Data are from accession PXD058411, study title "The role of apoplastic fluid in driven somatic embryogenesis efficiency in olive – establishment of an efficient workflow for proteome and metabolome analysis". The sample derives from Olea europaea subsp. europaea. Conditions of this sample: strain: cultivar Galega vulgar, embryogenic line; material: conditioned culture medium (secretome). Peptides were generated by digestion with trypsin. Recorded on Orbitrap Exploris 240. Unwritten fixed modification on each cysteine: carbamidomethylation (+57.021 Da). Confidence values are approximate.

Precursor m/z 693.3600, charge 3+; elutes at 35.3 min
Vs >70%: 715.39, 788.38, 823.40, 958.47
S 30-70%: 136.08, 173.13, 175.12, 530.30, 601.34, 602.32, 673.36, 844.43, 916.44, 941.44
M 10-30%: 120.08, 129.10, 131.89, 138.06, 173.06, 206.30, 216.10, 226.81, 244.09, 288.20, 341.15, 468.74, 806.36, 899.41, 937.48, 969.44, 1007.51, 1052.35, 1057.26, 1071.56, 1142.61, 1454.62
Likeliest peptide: IGPNEPSQLAINENANGLAR
Confidence: 90%
Other contenders: none found
Error: +1.4 ppm
Explained intensity: 48%
Bonds covered: 8 of 19
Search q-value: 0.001
Measured neutral mass: 2077.058 Da
Stretches of unproven order: I1-Q8, L9-A10, N16-A19
Fragment ions: 175.12 y(1)+; 530.30 y(5)+; 601.34 y(6)+; 715.39 y(7)+; 844.43 y(8)+; 958.47 y(9)+; 1071.56 y(10)+; 823.40 b(8)+; 1007.51 b(10)+; 941.44 y(9)-NH3+; 806.36 b(8)-NH3+; 216.10 int. SQ; 244.09 int. NE; 341.15 int. PNE